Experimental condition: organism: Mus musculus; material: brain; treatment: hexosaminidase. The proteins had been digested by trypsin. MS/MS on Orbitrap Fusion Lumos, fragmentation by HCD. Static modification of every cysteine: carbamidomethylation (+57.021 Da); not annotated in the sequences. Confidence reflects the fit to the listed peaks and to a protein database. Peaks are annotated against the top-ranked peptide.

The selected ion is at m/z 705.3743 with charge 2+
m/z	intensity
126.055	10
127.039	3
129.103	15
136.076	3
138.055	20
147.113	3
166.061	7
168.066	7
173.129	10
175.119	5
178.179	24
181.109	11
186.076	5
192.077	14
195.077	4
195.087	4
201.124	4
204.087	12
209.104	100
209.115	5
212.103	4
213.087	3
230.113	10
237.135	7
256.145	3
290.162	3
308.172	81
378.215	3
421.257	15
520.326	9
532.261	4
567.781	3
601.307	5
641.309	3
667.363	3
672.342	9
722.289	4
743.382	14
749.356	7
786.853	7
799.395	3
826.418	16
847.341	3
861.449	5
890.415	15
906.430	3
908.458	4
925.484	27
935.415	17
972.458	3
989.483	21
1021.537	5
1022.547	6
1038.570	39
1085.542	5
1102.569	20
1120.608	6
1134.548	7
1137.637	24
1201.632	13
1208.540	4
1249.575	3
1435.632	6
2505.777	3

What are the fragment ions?
y2	230.113
y5	601.307
y6	672.342
y7	743.382
y8	890.415
y9	989.483
y10	1102.569
y11	1201.632
b2	209.104
b3	308.172
b4	421.257
b5	520.326
b6	667.363
y2-H2O	212.103
y2-NH3	213.087
y8-CH4SO	826.418
y9-CH4SO	925.484
y9-NH3	972.458
y10-CH4SO	1038.570
y10-NH3	1085.542
y11-CH4SO	1137.637
b3-H2O	290.162
a2	181.109
internal HV	237.135

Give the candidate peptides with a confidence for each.
AHVIVM[Oxidation]AATNRPN
Probability: 99%

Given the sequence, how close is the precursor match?
Against the calculated m/z of 705.3695, the error is +6.8 ppm.

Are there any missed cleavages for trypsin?
It has none.

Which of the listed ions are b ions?
b2, b3, b4, b5 and b6.